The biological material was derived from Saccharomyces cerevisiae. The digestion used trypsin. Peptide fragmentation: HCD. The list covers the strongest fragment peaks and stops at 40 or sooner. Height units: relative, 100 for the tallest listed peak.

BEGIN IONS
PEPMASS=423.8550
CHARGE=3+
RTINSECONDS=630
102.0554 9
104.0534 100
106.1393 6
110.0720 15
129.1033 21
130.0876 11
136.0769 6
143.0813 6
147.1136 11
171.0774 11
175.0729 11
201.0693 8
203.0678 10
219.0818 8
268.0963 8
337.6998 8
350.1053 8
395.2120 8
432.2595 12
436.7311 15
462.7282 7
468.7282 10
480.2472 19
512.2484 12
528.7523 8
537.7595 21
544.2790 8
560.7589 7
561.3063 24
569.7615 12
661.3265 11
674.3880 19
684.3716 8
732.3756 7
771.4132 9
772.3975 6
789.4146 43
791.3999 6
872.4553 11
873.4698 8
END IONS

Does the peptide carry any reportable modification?
Yes, the peptide is modified: oxidation on M4.

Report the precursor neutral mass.
1268.543 Da; that is (m/z − 1.00728) times 3.

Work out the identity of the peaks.
147.1136: y(1), 432.2595: y(3), 561.3063: y(4), 674.3880: y(5), 337.6998: y(5)^2+, 789.4146: y(6), 395.2120: y(6)^2+, 468.7282: y(7)^2+, 512.2484: y(8)^2+, 569.7615: y(9)^2+, 129.1033: y(1)-H2O, 130.0876: y(1)-NH3, 544.2790: y(4)-NH3, 771.4132: y(6)-H2O, 772.3975: y(6)-NH3, 872.4553: y(7)-CH4SO, 436.7311: y(7)-CH4SO^2+, 480.2472: y(8)-CH4SO^2+, 537.7595: y(9)-CH4SO^2+, 560.7589: y(9)-H2O^2+, 219.0818: a(2), 175.0729: internal DS-CO, 203.0678: internal DS, 350.1053: internal DSM(+15.99), 102.0554: E immonium, 104.0534: M immonium

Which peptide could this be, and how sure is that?
MDSM(+15.99)DLEREK 0.98

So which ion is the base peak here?
Ion: M immonium. m/z: 104.0534. Corresponds to the immonium ion of methionine.

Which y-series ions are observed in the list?
y1, y3, y4, y5, y6, y7, y8 and y9.

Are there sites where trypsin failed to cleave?
Uncut after R8; total 1.

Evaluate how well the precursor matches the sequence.
Error in ppm: +4.3 (calculated m/z 423.8532).